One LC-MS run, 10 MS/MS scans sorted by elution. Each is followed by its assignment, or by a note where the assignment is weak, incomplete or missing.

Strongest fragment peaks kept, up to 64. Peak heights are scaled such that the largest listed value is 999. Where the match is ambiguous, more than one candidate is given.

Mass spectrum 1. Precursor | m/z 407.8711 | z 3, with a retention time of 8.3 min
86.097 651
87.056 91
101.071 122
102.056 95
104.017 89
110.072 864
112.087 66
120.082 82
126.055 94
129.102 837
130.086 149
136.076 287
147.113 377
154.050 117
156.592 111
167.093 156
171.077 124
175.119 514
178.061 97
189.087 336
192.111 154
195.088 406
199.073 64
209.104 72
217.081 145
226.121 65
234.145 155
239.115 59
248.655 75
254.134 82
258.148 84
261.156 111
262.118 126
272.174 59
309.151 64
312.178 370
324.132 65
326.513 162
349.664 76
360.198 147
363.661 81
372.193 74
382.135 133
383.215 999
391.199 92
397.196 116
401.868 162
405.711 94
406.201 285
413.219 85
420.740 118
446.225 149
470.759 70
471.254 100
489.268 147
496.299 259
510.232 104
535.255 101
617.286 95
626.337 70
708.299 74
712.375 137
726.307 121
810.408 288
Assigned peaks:
175.119: y1 +R
312.178: y2 +H
156.592: y2^2
383.215: y3 +A
192.111: y3^2
496.299: y4 +I
248.655: y4^2
712.375: y6 +SE
420.740: y7^2 +K
489.268: y8^2 +H
326.513: y8^3
360.198: y9^3 +T
382.135: b3 +[Formyl]-DTH
510.232: b4 +K
726.307: b6 +SE
363.661: b6^2
708.299: b6-H2O
217.081: a2
401.868: precursor-H2O^3
209.104: internal-AH
239.115: internal-TH
86.097: L/I immonium
102.056: E immonium
110.072: H immonium
112.087: R-NH3 immonium
Candidate peptides:
  [Formyl]-DTHKSEIAHR, probability 0.85
Formula: C50H80N18O18 | Species: Bos taurus

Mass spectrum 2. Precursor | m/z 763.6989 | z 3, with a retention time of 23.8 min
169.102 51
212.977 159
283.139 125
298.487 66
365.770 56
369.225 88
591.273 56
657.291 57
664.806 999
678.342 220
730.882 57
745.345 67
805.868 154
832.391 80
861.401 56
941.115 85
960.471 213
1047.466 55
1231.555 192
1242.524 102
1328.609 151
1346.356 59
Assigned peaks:
369.225: y3 +PPR
745.345: y7
832.391: y8 +S
1047.466: y10 +SQ
1231.555: y12 +PS
1328.609: y13 +P
664.806: y13^2
805.868: y16^2 +PGQ
678.342: b6
960.471: b9 +PGQ
283.139: internal-PGQ
Candidate peptides:
  TGKEYVPGQPPSSQSSDSSPPR via the M+1 peak, probability 0.90
Formula: C96H150N28O37 | Species: Bos taurus

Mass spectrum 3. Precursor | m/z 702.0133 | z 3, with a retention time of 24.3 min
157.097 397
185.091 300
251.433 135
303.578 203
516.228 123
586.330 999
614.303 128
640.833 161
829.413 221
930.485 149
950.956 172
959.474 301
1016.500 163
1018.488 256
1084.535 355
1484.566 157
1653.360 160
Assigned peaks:
586.330: y5
829.413: y7 +QD
1084.535: y10 +GPT
640.833: y12^2 +PV
959.474: y19^2
185.091: b2 +SP
1018.488: b11
950.956: y19-NH3^2
157.097: a2
Candidate peptides:
  SPPASGHSTPVGPTQDPVSQR via the M+2 peak, probability 0.90
Formula: C88H140N28O32 | Species: Bos taurus

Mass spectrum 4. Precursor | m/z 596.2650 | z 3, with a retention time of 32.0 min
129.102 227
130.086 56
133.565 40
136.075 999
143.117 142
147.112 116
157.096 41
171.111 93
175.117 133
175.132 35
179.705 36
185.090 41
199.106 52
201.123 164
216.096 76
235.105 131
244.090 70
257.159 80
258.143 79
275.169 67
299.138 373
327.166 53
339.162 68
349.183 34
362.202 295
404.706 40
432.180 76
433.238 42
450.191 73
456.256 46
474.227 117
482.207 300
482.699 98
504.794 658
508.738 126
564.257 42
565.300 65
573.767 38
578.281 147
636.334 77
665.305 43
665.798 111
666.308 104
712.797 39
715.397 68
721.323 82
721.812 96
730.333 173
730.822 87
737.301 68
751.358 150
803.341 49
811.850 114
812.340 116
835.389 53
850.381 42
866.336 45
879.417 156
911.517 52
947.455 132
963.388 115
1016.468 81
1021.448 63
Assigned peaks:
175.117: y1 +R
565.300: y5
636.334: y6 +A
751.358: y7 +D
879.417: y8 +Q
1016.468: y9 +H
508.738: y9^2
665.798: y12^2 +NAE
811.850: y14^2 +YE
257.159: y2-NH3
564.257: y10-H2O^2
721.812: y13-NH3^2
803.341: y14-NH3^2
299.138: a2
244.090: internal-DAG
136.075: Y immonium
Candidate peptides:
  YYENAEHQDAGFSVR via the M+1 peak, probability 0.99
Formula: C78H108N22O27 | Species: Bos taurus

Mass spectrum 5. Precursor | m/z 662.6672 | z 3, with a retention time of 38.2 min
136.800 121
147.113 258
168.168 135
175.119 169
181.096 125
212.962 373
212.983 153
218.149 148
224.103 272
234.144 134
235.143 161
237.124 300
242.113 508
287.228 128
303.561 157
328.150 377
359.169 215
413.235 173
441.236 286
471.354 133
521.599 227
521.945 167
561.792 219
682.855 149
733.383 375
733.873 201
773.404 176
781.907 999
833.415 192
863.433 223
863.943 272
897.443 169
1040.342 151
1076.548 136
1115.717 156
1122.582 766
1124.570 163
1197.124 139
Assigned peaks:
147.113: y1 +K
218.149: y2 +A
1122.582: y10
561.792: y10^2
682.855: y12^2 +EI
733.383: y13^2 +T
781.907: y14^2 +P
863.433: y15^2 +Y
242.113: b3-H2O
328.150: internal-PTE
441.236: internal-PTEI
Candidate peptides:
  GTTYPTEIPKQDSTTFAK via the M+1 peak, probability 0.90
Formula: C88H137N21O31 | Species: Bos taurus

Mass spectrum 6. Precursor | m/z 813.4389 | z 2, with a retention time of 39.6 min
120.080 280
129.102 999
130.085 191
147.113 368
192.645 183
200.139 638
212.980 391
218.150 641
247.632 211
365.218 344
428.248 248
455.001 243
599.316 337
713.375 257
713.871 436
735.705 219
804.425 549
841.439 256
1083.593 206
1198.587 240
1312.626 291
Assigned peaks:
147.113: y1 +K
218.150: y2 +A
365.218: y3 +F
599.316: y5 +SF
841.439: y7 +EL
1083.593: y9 +NK
713.375: y12^2 +LDN
200.139: b2 +AK
428.248: b4 +LD
129.102: y1-H2O
130.085: y1-NH3
804.425: precursor-NH3^2
120.080: F immonium
713.871: y12^2 iso1
Candidate peptides:
  AKLDNNKELSFFAK via the M+1 peak, probability 0.98
Formula: C74H117N19O22 | Species: Bos taurus

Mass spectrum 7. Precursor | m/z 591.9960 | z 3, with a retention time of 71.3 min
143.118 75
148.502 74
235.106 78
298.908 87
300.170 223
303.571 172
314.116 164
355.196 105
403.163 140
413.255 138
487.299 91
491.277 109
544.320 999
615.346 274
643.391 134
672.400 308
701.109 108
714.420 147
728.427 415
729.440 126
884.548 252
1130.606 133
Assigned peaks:
487.299: y5
544.320: y6 +G
643.391: y7 +V
714.420: y8 +A
355.196: b4
615.346: b6 +LF
728.427: b7 +I
1130.606: b11
403.163: internal-PSM[Oxidation]A
Candidate peptides:
  IPSGLFIPSM[Oxidation]AVGAIAGR via the M+1 peak, probability 0.90
Formula: C80H133N21O22S | Species: Bos taurus

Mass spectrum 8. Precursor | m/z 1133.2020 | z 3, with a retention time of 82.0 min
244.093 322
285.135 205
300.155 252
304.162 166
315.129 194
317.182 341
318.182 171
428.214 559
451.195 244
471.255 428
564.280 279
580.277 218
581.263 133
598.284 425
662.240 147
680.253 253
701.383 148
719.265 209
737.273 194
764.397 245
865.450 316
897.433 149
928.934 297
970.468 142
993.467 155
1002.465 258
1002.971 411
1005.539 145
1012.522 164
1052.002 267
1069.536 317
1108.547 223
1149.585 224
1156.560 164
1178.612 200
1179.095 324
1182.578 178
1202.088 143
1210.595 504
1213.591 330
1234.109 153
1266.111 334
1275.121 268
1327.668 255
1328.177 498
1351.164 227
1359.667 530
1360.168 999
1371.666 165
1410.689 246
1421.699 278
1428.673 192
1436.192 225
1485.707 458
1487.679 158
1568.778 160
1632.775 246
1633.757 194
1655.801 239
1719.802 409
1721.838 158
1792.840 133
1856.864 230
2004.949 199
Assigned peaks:
304.162: y2 +ER
451.195: y3 +M[Oxidation]
564.280: y4 +L
764.397: y6 +SL
865.450: y7 +T
1012.522: y8 +F
1069.536: y9 +G
1156.560: y10 +S
1213.591: y11 +G
1371.666: y13 +GT
1428.673: y14 +G
1485.707: y15 +G
1632.775: y16 +F
1719.802: y17 +S
1856.864: y18 +H
928.934: y18^2
1002.465: y19^2 +F
1052.002: y20^2 +V
1108.547: y21^2 +L
1210.595: y23^2 +GF
1359.667: y26^2 +GLQ
300.155: b3 +LAD
428.214: b4 +Q
680.253: b6 +C[Trioxidation]T
737.273: b7 +G
1005.539: y9-CH4SO
1149.585: y11-CH4SO
598.284: y11-H2O^2
1410.689: y14-H2O
1421.699: y15-CH4SO
1568.778: y16-CH4SO
1655.801: y17-CH4SO
970.468: y19-CH4SO^2
993.467: y19-H2O^2
1202.088: y23-NH3^2
1266.111: y24-NH3^2
1327.668: y26-CH4SO^2
1351.164: y26-NH3^2
1633.757: y31-H2O^2
662.240: b6-H2O
719.265: b7-H2O
244.093: internal-DQ
285.135: internal-FH
315.129: internal-ADQ
318.182: internal-GFL
1002.971: y19^2 iso1
1328.177: y26-CH4SO^2 iso1
1360.168: y26^2 iso1
Candidate peptides:
  LADQC[Trioxidation]TGLQGFLVFHSFGGGTGSGFTSLLM[Oxidation]ER, probability 0.90
Formula: C148H225N39O49S2

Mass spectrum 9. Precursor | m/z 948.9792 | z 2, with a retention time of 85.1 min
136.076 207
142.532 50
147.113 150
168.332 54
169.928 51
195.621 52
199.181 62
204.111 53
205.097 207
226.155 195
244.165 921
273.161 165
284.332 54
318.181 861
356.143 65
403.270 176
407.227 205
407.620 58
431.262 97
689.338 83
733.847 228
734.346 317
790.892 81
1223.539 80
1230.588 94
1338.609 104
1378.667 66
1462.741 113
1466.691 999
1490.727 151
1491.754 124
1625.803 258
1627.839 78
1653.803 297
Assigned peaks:
147.113: y1 +K
244.165: y2 +P
407.227: y3 +Y
1466.691: y11
733.847: y11^2
205.097: b2 +FG
318.181: b3 +L
431.262: b4 +I
1230.588: b10
1490.727: b12 +FL
1653.803: b13 +Y
226.155: y2-H2O
403.270: a4
1462.741: a12
1625.803: a13
136.076: Y immonium
734.346: y11^2 iso1
Candidate peptides:
  FGLIPEEFFQFLYPK with a sodium ion in place of a proton (+21.982 Da); the site is not settled, probability 0.45
  FGLLPEEFFQFLYPK and a sodium ion in place of a proton (+21.982 Da), position not fixed by the fragments, probability 0.45
Mass alone cannot separate the I and L versions.

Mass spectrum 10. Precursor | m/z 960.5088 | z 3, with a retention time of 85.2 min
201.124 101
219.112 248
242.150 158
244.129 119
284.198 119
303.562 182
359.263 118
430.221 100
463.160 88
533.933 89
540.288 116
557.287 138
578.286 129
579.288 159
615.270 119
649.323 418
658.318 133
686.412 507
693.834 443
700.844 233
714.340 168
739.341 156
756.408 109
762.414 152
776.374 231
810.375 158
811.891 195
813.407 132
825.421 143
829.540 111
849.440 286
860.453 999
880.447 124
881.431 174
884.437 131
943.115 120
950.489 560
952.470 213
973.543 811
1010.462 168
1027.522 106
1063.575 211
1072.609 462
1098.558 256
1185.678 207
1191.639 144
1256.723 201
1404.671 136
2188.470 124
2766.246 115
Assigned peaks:
359.263: y3 +LVK
686.412: y6 +PTE
860.453: y7 +C[Propionamide]
973.543: y8 +L
1072.609: y9 +V
1185.678: y10 +L
1256.723: y11 +A
201.124: b2 +LS
557.287: b5 +DLQ
813.407: b8 +NAA
884.437: b9 +A
1404.671: b15
284.198: internal-ALV
Candidate peptides:
  LSDLQNAAAGSFASAFAALVLC[Propionamide]PTELVK via the M+1 peak, probability 0.90
Formula: C129H208N32O40S | Species: Bos taurus

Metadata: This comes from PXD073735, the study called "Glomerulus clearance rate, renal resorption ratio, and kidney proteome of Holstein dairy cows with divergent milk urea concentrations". Sampled organism(s): Bos taurus. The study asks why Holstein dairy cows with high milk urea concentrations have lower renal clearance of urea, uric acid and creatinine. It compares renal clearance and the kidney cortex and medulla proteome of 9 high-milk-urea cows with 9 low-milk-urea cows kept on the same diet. Sample conditions: strain: German Holstein; material: kidney cortex and medulla; medium: total mixed ration, 15% crude protein. The digesting enzyme was trypsin. Instrument for these spectra: Q Exactive HF.